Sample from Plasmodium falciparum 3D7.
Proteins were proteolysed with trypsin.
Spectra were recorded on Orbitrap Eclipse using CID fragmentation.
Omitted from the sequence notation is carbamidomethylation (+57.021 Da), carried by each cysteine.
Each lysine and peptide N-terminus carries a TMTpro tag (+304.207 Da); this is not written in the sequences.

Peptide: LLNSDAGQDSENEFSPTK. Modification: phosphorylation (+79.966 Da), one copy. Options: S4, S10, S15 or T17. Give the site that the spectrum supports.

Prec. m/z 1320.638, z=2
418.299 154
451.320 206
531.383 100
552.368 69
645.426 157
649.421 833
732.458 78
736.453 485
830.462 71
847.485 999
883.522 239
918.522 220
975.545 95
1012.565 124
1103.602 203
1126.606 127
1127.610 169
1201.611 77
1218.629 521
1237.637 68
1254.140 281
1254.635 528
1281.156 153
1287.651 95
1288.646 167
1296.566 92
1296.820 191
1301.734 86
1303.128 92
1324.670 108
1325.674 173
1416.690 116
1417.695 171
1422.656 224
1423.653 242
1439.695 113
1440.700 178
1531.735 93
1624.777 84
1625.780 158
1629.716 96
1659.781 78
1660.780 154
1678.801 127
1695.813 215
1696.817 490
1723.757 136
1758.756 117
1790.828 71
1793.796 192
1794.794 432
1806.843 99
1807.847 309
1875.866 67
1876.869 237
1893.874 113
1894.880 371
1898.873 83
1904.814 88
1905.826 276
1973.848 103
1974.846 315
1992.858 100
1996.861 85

Take y4+ at 736.453, y5+ at 883.522 and y7+ at 1126.606: this evidence fits S10 and not S15. Evidence: b5+ at 847.485, b9+ at 1218.629 and y9+ at 1422.656. Fits S10. Does not fit S4. The ion evidence from y3+ at 649.421, y4+ at 736.453 and y5+ at 883.522 matches a modified S10 and not a modification on T17. The modification is located at S10, i.e. LLNSDAGQDS(+79.97)ENEFSPTK.

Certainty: firm
Fragment assignments: b1+ = 418.299, y1+ = 451.320, b2+ = 531.383, y2+ = 552.368, b3+ = 645.426, y3+ = 649.421, b4+ = 732.458, y4+ = 736.453, b5-NH3+ = 830.462, b5+ = 847.485, y5+ = 883.522, b6+ = 918.522, b7+ = 975.545, y6+ = 1012.565, b8+ = 1103.602, y7+ = 1126.606, y7+ iso1 = 1127.610, b9-NH3+ = 1201.611, b9+ = 1218.629, y8-H2O+ = 1237.637, b10-H3PO4+ = 1287.651, y9-H3PO4+ = 1324.670, y9-H3PO4+ iso1 = 1325.674, b11-H3PO4+ = 1416.690, b11-H3PO4+ iso1 = 1417.695, y9+ = 1422.656, y9+ iso1 = 1423.653, y10-H3PO4+ = 1439.695, y10-H3PO4+ iso1 = 1440.700, y12-H3PO4+ = 1624.777, y12-H3PO4+ iso1 = 1625.780, b13-H3PO4+ = 1659.781, b13-H3PO4+ iso1 = 1660.780, y13-H3PO4+ = 1695.813, y13+ = 1793.796, b14-H3PO4+ = 1806.843, b15-H3PO4+ = 1893.874, b14+ = 1904.814, b15-H2O+ = 1973.848, b15-NH3+ = 1974.846